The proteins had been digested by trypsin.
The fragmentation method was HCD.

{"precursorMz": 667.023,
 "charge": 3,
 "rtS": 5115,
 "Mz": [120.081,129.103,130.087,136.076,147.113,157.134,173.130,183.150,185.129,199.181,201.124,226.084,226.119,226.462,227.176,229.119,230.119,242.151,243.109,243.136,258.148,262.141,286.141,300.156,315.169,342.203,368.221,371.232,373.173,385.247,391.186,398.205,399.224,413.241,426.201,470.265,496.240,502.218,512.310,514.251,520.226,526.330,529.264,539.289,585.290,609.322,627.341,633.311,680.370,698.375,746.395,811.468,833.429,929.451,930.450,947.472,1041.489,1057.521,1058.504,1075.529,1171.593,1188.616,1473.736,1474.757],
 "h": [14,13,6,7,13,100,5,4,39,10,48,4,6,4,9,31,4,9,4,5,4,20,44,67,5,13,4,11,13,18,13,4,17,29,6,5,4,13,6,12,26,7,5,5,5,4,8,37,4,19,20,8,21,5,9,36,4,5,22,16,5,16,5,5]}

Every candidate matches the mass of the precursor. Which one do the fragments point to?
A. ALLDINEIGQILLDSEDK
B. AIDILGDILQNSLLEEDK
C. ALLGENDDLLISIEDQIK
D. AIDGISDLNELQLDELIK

B - AIDILGDILQNSLLEEDK. b and y ions matched: 7 for A, 16 for B, 2 for C and 4 for D.

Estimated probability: 99%
Ions assigned: y1-H2O at 129.10 | y1-NH3 at 130.09 | y1 at 147.11 | a2 at 157.13 | internal SL-CO at 173.13 | b2 at 185.13 | internal IL-CO at 199.18 | internal SL at 201.12 | internal IL at 227.18 | internal ID at 229.12 | internal LQ at 242.15 | internal QN at 243.11 | internal LE at 243.14 | y2 at 262.14 | internal LGD at 286.14 | b3 at 300.16 | internal NSL at 315.17 | internal IDI at 342.20 | y3-H2O at 373.17 | a4 at 385.25 | y3 at 391.19 | internal DILG at 399.22 | b4 at 413.24 | internal DILQ at 470.27 | y4-H2O at 502.22 | y4 at 520.23 | b5 at 526.33 | y9-H2O++ at 529.26 | y5 at 633.31 | b7-H2O at 680.37 | b7 at 698.38 | y6 at 746.40 | y7 at 833.43 | y8-NH3 at 930.45 | y8 at 947.47 | y9-H2O at 1057.52 | y9-NH3 at 1058.50 | y9 at 1075.53 | y10-NH3 at 1171.59 | y10 at 1188.62 | y13 at 1473.74